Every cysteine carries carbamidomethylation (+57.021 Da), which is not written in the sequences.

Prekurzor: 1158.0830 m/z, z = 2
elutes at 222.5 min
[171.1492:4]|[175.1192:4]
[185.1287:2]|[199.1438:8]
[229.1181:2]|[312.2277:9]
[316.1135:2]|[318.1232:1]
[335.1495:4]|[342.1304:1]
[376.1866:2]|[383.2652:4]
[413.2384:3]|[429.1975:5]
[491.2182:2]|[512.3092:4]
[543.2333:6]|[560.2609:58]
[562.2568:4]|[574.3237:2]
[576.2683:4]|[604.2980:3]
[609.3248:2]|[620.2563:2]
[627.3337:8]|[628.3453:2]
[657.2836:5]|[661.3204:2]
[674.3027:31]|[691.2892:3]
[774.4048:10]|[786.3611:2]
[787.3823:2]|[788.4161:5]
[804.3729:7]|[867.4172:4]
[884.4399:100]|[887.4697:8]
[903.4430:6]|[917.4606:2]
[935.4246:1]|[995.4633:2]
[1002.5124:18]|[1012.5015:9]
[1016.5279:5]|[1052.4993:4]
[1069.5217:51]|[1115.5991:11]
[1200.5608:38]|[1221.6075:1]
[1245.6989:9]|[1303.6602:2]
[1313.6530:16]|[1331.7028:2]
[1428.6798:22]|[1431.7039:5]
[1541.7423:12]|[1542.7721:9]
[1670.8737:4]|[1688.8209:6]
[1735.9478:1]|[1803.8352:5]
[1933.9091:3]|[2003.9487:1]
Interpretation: VVLAEDFLDIMGQPINPQCR - 0.99
Modifications: only the fixed ones; Formula: C101H163N27O31S2; Calculated monoisotopic mass: 2314.1450 Da; Intensity explained: 84%; Bond coverage: 17 of 19; Protein match: V-type proton ATPase subunit B, brain isoform (ATP6V1B2, P21281); Neutral mass: 2314.151 Da; Residues whose order the peaks leave open: P17-Q18
Ions assigned: 171.1492 [a2], 175.1192 [y1], 185.1287 [int. LA], 199.1438 [b2], 229.1181 [int. LD], 312.2277 [b3], 316.1135 [int. AED], 318.1232 [y2-NH3], 335.1495 [y2], 376.1866 [int. DFL], 383.2652 [b4], 413.2384 [int. VLAE], 429.1975 [int. LAED], 512.3092 [b5], 543.2333 [y4-NH3], 560.2609 [y4], 609.3248 [b6-H2O], 627.3337 [b6], 657.2836 [y5-NH3], 674.3027 [y5], 774.4048 [b7], 787.3823 [y6], 867.4172 [y7-NH3], 884.4399 [y7], 995.4633 [y8-NH3], 1002.5124 [b9], 1012.5015 [y8], 1052.4993 [y9-NH3], 1069.5217 [y9], 1115.5991 [b10], 1200.5608 [y10], 1303.6602 [b12], 1313.6530 [y11], 1428.6798 [y12], 1431.7039 [b13], 1541.7423 [y13], 1688.8209 [y14], 1803.8352 [y15], 2003.9487 [y17]

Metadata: In terms of species, the sample is from Homo sapiens. Recorded for this sample: material: peripheral blood mononuclear cell nuclear extract; treatment: none (nuclear proteome); extract: nuclear extract, FASP digest; method: label-free, SAX fractionation; fraction: SAX pH 3. Fragmentation by HCD.